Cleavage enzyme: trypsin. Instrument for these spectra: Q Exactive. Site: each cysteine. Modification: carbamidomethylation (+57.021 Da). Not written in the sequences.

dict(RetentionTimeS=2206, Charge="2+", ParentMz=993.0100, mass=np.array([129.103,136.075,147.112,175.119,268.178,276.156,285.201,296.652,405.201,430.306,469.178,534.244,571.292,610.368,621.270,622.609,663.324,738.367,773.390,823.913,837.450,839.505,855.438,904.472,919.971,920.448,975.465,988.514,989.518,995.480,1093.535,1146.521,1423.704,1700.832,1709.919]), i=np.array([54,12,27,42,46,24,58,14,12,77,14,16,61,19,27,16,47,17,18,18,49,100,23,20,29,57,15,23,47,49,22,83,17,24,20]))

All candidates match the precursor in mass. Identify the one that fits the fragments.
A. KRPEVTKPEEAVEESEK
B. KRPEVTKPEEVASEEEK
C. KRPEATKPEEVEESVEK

Choice B (KRPEVTKPEEVASEEEK). The b and y ion matches total 10 for A, 12 for B and 6 for C.

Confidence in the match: almost certain, 99%
Peak assignments: 839.51 (b_7) | 1146.52 (y_10) | 285.20 (b_2) | 920.45 (y_16-17(2+)) | 129.10 (y_1-18) | 268.18 (b_2-17) | 919.97 (b_16(2+)) | 621.27 (y_5) | 147.11 (y_1) | 276.16 (y_2) | 1700.83 (y_15) | 855.44 (b_15(2+)) | 610.37 (b_5) | 534.24 (y_4) | 405.20 (y_3)